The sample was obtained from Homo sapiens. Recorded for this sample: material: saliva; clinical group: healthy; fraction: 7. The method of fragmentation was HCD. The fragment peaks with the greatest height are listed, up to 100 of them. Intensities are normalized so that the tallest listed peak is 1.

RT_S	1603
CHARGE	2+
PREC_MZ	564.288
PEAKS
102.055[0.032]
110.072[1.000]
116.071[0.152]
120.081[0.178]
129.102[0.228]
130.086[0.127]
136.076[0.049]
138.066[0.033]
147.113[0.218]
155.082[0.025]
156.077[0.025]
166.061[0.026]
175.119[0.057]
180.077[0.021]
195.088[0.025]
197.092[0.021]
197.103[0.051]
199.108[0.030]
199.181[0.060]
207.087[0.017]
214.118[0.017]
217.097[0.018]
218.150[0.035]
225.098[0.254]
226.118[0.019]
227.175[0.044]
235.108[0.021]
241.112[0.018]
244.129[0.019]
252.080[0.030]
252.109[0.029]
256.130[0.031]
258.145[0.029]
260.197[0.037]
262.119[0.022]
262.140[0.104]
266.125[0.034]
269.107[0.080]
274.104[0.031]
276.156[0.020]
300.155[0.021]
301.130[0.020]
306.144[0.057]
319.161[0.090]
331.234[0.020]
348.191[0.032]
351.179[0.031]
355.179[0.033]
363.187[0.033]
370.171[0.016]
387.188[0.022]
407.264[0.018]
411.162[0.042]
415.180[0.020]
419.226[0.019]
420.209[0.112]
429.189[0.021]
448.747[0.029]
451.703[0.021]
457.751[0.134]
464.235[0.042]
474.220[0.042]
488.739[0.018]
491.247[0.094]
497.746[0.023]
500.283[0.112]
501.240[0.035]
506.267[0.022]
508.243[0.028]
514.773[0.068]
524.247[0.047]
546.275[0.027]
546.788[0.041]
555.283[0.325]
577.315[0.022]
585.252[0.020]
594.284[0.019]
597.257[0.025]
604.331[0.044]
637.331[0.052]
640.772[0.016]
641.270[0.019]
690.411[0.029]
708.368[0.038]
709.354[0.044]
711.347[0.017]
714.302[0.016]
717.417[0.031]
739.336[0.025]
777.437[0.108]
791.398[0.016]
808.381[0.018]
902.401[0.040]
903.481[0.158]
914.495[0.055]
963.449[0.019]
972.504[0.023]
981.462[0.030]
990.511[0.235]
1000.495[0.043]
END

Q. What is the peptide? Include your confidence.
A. HSGELLATGDK (confident)

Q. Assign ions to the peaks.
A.
102.055	Imm-E
110.072	Imm-H
129.102	y1-18
130.086	y1-17
147.113	y1
197.103	a2
199.181	int(LL-28)
207.087	b2-18
225.098	b2
227.175	int(LL)
244.129	y2-18
262.140	y2
274.104	int(SGE)
300.155	int(GEL)
319.161	y3
387.188	int(SGEL)
411.162	b4
420.209	y4
474.220	y5-17
491.247	y5
524.247	b5
555.283	parent-18^2+
604.331	y6
637.331	b6
708.368	b7
717.417	y7
791.398	b8-18
903.481	y9
963.449	b10-18
972.504	y10-18
981.462	b10
990.511	y10